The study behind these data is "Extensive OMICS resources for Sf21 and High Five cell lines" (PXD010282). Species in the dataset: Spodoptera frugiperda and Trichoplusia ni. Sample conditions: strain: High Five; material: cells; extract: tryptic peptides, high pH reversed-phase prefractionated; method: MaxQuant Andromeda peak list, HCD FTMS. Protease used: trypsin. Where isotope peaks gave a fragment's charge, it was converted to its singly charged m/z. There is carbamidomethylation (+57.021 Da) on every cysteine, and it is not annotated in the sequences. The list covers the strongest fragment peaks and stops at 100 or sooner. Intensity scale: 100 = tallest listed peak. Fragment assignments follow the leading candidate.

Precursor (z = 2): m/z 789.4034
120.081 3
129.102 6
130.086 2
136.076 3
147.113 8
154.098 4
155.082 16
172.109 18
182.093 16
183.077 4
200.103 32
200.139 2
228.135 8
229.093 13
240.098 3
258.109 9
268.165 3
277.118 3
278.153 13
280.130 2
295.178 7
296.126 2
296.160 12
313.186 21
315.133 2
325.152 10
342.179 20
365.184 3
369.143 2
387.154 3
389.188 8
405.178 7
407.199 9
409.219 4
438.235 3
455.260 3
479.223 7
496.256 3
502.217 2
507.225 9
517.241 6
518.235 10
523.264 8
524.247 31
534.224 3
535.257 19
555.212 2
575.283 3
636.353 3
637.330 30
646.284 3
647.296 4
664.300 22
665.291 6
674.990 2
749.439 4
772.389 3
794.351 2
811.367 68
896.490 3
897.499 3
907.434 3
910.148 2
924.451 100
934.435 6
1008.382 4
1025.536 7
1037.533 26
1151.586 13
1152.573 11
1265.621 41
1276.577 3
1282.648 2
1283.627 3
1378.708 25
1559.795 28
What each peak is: {"147.11": "y1+ +K", "278.15": "y2+ +M", "407.20": "y3+ +E", "535.26": "y4+ +Q", "664.30": "y5+ +E", "811.37": "y6+ +F", "924.45": "y7+ +L", "1037.53": "y8+ +I", "1151.59": "y9+ +N", "1265.62": "y10+ +N", "1378.71": "y11+ +I", "200.10": "b2+ +QA", "313.19": "b3+ +I", "129.10": "y1-H2O+", "130.09": "y1-NH3+", "389.19": "y3-H2O+", "517.24": "y4-H2O+", "518.24": "y4-NH3+", "646.28": "y5-H2O+", "907.43": "y7-NH3+", "182.09": "b2-H2O+", "183.08": "b2-NH3+", "295.18": "b3-H2O+", "296.16": "b3-NH3+", "409.22": "b4-H2O+", "523.26": "b5-H2O+", "524.25": "b5-NH3+", "636.35": "b6-H2O+", "637.33": "b6-NH3+", "749.44": "b7-H2O+", "1025.54": "b9-H2O+", "1282.65": "b11-H2O+", "1283.63": "b11-NH3+", "172.11": "a2+", "200.14": "internal-IN-CO", "228.14": "internal-IN", "229.09": "internal-NN", "240.10": "internal-EQ-H2O", "258.11": "internal-EQ", "277.12": "internal-FE", "342.18": "internal-INN", "369.14": "internal-EQE-H2O", "387.15": "internal-EQE", "405.18": "internal-FEQ", "455.26": "internal-INNI", "534.22": "internal-FEQE", "120.08": "Imm-F"}
Best candidate: QAINNILFEQEMK [confident, 99%]
PTMs: none
Mass error: +0.2 ppm
Matched intensity: 81%
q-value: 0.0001
From protein: Uncharacterized protein LOC113506573 (LOC113506573, A0A7E5WYE2)
Protein's organism: Trichoplusia ni
Neutral mass: 1576.792 Da